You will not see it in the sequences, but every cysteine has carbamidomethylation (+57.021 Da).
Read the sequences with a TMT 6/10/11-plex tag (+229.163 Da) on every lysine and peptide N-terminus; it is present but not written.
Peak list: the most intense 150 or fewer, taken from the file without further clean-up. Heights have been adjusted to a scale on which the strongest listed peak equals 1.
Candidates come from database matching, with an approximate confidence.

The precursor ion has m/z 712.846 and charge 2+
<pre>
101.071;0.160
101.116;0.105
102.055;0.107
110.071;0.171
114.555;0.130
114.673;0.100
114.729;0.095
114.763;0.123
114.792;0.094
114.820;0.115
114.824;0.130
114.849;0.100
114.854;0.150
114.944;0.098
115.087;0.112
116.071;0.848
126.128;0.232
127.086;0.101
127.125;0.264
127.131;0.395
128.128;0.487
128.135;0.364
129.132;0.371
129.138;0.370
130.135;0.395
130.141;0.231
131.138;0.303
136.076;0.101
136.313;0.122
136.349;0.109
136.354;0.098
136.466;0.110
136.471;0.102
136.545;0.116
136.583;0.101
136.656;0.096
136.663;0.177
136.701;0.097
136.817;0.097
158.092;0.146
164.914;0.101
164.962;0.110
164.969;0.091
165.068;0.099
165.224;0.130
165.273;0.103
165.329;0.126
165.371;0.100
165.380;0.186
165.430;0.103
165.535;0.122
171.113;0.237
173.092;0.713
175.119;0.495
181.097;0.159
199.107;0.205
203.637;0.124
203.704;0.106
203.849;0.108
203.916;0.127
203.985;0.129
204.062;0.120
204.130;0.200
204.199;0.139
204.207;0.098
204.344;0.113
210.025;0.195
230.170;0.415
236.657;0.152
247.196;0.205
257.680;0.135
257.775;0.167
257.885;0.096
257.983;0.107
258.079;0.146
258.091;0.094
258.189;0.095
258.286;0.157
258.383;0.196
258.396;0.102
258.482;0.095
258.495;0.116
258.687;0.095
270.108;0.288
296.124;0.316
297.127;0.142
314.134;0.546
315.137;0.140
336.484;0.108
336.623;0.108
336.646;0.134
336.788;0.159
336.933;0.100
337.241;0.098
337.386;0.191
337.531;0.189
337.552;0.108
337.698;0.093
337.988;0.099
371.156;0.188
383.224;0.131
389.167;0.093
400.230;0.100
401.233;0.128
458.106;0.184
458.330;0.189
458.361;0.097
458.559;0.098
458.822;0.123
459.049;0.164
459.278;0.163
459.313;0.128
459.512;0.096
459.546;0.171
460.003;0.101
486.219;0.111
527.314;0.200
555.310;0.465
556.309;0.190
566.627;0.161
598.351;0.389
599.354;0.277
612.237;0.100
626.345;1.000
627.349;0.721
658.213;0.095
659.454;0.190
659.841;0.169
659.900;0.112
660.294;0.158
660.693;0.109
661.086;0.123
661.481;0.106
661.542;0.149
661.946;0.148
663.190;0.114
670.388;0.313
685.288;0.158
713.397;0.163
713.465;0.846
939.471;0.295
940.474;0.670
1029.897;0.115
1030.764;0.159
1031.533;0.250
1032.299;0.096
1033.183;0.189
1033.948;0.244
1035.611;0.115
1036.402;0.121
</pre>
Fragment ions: 110.071 -> imm(H); 116.071 -> y1; 126.128 -> reporter; 127.125 -> reporter; 127.131 -> reporter; 128.128 -> reporter; 128.135 -> reporter; 129.132 -> reporter; 129.138 -> reporter; 130.135 -> reporter; 130.141 -> reporter; 131.138 -> reporter; 173.092 -> y2; 230.170 -> tag ion; 270.108 -> y3-H2O; 296.124 -> internal PTD-H2O; 297.127 -> internal PTD-H2O isotope; 314.134 -> internal PTD; 315.137 -> internal PTD isotope; 371.156 -> y4-H2O; 383.224 -> b1; 389.167 -> y4; 486.219 -> y5; 527.314 -> a3; 555.310 -> b3; 556.309 -> b3 isotope; 598.351 -> a4; 599.354 -> a4 isotope; 626.345 -> b4; 627.349 -> b4 isotope; 939.471 -> b7
Peptide: H(+15.99)TAAPTDPTDGP
Confidence in the match: high
PTMs: oxidation on H1 | Formula: C57[13C]4H94N15[15N]O23 | Calculated monoisotopic mass: 1423.6782 Da | Matched intensity: 39% | From protein: Proteolipid protein 2 (Plp2, Q9R1Q7) | Observed mass: 1423.677 Da | Stretches of unproven order: T2-A3, P5-D7, T9-D10

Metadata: Sample source (organism): Mus musculus. Conditions of this sample: material: primary lung fibroblasts; tmt channels: control, hypoosmotic, hyperosmotic, low temperature, high temperature (duplicates) mixed in one run. The proteins underwent trypsin digestion. The fragmentation method was HCD, and the measurements were made on Q Exactive.